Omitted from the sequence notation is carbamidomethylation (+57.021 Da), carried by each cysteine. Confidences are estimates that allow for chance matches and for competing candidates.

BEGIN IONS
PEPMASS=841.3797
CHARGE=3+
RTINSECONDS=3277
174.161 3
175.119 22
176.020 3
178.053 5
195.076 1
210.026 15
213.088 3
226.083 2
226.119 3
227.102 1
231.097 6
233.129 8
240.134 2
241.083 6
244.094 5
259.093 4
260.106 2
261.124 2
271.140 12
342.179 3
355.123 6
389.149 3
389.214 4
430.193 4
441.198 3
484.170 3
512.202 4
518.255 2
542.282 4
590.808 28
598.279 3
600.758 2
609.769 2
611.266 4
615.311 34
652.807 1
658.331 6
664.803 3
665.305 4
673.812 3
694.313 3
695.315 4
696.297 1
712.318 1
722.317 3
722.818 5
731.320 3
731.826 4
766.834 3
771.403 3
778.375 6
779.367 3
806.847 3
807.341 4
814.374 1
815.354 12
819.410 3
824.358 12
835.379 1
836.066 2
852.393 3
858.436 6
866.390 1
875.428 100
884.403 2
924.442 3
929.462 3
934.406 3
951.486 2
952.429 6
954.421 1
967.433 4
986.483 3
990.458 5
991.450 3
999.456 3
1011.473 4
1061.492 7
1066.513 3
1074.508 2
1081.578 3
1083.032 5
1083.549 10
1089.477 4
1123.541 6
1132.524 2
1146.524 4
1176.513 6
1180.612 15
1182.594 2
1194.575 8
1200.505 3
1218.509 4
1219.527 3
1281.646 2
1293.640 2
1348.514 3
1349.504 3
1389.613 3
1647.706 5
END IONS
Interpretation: EENEFFRHEKDADPYPEVDR
P(correct): 99%
Modified residues: none
Chemical formula: C110H156N30O39
Monoisotopic mass: 2521.1146 Da
Error: +1.1 ppm
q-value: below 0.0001
Observed mass: 2521.117 Da
Order not fixed by the main ion series: N3-R7, V18-D19
Peak labels:
875.428  y7
615.311  y5
175.119  y1
815.354  b13-H2O++
824.358  b13++
233.129  internal-PY-CO
1061.492  y9
355.123  b3-H2O
778.375  y6
231.097  a2
1176.513  y10
952.429  b7
241.083  b2-H2O
244.094  internal-EN
722.818  b11-NH3++
990.458  y8
1647.706  b13
389.214  y3
1089.477  b8
1218.509  b9
731.826  b11++ iso1
665.305  b10-NH3++
430.193  internal-KDAD
259.093  b2
598.279  y5-NH3
213.088  internal-DP
934.406  b7-H2O
664.803  b10-H2O++
484.170  b4-H2O
731.320  b11++
722.317  b11-H2O++
1200.505  b9-H2O
673.812  b10++
766.834  b12++
441.198  internal-PEVD
226.083  internal-EN-H2O
1132.524  y18++
518.255  y4
261.124  internal-PY
609.769  b9++
600.758  b9-H2O++
954.421  b15++
652.807  y11++
835.379  precursor-H2O+++
227.102  internal-PE

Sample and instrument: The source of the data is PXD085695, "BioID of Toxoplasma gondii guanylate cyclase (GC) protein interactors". Species: Toxoplasma gondii RH. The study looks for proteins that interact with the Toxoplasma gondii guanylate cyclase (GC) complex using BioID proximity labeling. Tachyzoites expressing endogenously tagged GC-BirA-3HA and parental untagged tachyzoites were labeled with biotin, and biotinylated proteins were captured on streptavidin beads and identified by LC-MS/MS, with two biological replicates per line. Sample conditions: strain: RH; material: tachyzoites (purified from human foreskin fibroblasts); treatment: biotin 160 µM; time: 18 h; medium: D10 medium on human foreskin fibroblasts; extract: streptavidin pull-down of biotinylated proteins, on-bead trypsin digest. enzyme=trypsin. Measurements were performed with Q Exactive as the instrument.